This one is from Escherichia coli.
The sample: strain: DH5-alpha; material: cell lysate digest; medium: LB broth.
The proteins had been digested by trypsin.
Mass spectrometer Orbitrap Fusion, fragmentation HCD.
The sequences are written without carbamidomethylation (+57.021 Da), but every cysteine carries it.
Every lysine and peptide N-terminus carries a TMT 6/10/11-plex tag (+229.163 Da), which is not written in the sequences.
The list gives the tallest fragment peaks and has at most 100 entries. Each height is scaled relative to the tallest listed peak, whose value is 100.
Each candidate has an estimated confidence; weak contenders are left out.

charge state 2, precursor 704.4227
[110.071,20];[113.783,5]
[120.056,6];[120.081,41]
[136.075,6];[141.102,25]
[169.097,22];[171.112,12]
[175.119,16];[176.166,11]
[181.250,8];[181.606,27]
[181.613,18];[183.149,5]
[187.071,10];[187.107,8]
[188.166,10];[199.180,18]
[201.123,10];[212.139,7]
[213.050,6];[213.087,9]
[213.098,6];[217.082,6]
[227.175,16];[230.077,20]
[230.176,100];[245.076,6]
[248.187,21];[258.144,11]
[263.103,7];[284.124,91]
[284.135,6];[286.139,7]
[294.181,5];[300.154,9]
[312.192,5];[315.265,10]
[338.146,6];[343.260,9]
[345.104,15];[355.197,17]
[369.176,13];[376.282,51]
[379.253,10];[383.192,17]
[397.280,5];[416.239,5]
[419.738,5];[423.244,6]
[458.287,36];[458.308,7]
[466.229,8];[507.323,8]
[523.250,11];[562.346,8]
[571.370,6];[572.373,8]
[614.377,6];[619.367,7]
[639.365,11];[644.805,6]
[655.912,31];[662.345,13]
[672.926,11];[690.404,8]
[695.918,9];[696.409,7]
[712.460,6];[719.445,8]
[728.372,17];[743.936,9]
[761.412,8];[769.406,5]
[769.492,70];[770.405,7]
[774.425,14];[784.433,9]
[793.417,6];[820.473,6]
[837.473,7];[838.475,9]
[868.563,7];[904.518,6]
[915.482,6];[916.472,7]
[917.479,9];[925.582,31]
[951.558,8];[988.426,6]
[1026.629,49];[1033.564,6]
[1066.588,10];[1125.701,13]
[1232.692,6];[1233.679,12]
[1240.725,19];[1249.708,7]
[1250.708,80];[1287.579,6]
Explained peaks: 120.081 (imm F); 315.265 (a1); 343.260 (b1); 376.282 (y1); 458.287 (b2); 571.370 (b3); 619.367 (y3); 690.404 (y4); 695.918 (precursor-NH3^2+); 837.473 (y5)
Suggested sequence: LDLFANEK, 90%
Error: +9.5 ppm
Explained intensity: 13%
Bond coverage: 6 of 7
From protein: Fructose-1,6-bisphosphatase class 1 (fbp, Q8XCF0)
Residues: 65-72
Neutral mass: 1406.831 Da